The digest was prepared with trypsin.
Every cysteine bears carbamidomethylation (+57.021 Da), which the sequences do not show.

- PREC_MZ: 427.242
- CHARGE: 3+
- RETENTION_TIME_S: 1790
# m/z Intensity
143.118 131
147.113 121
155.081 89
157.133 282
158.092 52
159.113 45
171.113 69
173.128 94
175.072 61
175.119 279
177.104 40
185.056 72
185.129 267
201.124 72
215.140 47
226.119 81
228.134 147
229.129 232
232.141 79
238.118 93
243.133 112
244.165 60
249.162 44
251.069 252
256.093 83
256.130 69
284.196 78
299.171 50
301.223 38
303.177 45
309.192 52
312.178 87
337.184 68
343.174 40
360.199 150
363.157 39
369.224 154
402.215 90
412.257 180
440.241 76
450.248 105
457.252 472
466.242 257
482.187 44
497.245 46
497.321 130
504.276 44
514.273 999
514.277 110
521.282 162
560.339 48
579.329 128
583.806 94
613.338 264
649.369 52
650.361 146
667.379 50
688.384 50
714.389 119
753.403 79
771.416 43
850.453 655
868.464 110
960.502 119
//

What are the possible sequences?
1) IAVQPGTVGPQGR | 99%

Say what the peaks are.
internal-AV-CO at 143.118, internal-PG at 155.081, a2 at 157.133, y1-NH3 at 158.092, internal-AV at 171.113, internal-TV-CO at 173.128, y1 at 175.119, b2 at 185.129, internal-TV at 201.124, internal-QP at 226.119, internal-VQ at 228.134, y4++ at 229.129, y2 at 232.141, internal-PGT-H2O at 238.118, internal-PGT at 256.130, b3 at 284.196, internal-AVQ at 299.171, y3-NH3 at 343.174, y3 at 360.199, b4 at 412.257, y4 at 457.252, y5-NH3 at 497.245, y5 at 514.273, y6 at 613.338, b7-H2O at 649.369, b7 at 667.379, y7 at 714.389, y8-H2O at 753.403, y8 at 771.416, y9-H2O at 850.453, y9 at 868.464

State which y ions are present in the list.
y1, y2, y3, y4, y5, y6, y7, y8 and y9.

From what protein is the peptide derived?
Collagen alpha-2(IV) chain (COL4A2, P08572), residues 1397 to 1409.